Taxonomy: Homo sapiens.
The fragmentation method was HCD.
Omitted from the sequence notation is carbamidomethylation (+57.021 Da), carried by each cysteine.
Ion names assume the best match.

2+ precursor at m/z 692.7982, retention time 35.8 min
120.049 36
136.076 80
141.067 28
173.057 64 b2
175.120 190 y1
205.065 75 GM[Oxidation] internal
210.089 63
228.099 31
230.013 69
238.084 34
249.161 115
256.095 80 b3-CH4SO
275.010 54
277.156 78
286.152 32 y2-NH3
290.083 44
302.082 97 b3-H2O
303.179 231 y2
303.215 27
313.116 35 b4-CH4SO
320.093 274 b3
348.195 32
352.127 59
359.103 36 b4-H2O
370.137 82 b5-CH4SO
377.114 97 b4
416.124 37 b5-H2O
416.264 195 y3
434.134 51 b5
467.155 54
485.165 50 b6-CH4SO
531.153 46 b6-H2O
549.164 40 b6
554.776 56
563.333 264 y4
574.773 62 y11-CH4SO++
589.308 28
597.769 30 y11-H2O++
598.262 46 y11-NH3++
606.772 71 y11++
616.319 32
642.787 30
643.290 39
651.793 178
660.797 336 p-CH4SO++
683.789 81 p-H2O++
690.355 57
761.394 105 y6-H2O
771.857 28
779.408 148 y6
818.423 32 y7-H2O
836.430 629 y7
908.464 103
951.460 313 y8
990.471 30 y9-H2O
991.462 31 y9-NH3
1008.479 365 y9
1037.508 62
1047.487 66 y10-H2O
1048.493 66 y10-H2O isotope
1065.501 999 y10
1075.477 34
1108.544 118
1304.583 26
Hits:
* DGM[Oxidation]GGDGSEFLQR, probability 99%
PTMs: oxidation on M3 | Calculated monoisotopic mass: 1383.5725 Da | Precursor mass error: +6.8 ppm | Matched intensity: 77% | Taxon: Homo sapiens | Order not shown by the fragments: D1-G2, S8-E9